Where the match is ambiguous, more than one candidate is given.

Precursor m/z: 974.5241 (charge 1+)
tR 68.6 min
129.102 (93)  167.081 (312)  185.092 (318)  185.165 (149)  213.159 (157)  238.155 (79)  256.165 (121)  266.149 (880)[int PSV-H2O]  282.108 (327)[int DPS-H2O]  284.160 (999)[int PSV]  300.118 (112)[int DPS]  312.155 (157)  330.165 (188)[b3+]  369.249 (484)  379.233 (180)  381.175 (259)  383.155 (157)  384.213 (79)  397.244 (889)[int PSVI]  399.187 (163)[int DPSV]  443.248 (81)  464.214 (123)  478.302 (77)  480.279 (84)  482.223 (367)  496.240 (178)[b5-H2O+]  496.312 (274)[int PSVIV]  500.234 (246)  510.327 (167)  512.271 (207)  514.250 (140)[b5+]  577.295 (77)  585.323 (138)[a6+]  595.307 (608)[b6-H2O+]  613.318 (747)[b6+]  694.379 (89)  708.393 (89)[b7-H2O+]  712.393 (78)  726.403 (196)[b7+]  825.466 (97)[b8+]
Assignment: ITDPSVIVM
Confidence: high
PTMs: none
Theoretical neutral mass: 973.5154 Da
Error: +1.4 ppm
Neutral mass: 973.517 Da
Stretches of unproven order: I1-D3, P4-S5

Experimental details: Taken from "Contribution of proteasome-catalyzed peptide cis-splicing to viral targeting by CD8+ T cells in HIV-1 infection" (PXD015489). The sample was sourced from Homo sapiens. The sample: strain: C8166; material: T cell line cells; treatment: uninfected; extract: HLA class I-bound peptides (W6/32 immunoprecipitation). The analysis was done without digesting the sample with a protease. Tandem mass spectra were obtained on Orbitrap Fusion Lumos.